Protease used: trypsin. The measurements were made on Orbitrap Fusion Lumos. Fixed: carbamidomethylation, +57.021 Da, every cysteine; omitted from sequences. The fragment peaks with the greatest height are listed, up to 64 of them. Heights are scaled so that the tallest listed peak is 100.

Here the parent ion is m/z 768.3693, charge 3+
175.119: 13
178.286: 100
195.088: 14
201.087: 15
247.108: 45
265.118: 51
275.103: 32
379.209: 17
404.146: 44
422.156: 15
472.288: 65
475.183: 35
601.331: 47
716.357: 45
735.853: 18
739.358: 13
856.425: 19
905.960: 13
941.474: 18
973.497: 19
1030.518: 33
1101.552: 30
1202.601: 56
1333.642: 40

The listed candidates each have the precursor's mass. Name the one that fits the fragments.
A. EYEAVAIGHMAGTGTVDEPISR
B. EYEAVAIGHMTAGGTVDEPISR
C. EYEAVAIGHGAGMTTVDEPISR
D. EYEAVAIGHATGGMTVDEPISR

Option B. Series b and y, matched ions: 12 for A, 14 for B, 10 for C and 10 for D.

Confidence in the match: 99%
Ions assigned: 175.12 y1, 195.09 int(GH), 201.09 int(EA), 265.12 a2, 275.10 b2-H2O, 379.21 int(AIGH), 404.15 b3-H2O, 422.16 b3, 472.29 y4, 475.18 b4-H2O, 601.33 y5, 716.36 y6, 735.85 y14++, 856.43 y17++, 905.96 y18++, 941.47 y19++, 973.50 y9, 1030.52 y10, 1101.55 y11, 1202.60 y12, 1333.64 y13